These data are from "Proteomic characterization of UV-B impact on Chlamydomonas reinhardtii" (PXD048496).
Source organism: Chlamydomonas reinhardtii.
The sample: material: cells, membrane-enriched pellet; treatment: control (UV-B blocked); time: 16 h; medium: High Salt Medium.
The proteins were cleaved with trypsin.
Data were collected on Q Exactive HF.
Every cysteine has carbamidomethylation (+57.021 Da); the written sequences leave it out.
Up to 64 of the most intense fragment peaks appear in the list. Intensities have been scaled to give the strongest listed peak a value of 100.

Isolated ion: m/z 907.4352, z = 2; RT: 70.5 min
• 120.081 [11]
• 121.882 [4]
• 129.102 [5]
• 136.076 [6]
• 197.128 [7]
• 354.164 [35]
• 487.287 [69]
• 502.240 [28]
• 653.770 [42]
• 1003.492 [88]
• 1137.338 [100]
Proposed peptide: (pyro)-QIEFYFSDSNLPKDK - 0.60
Peak annotations:
y(4)	487.287
y(9)	1003.492
b(3)	354.164
y(1)-H2O	129.102
a(2)	197.128
F immonium	120.081
Y immonium	136.076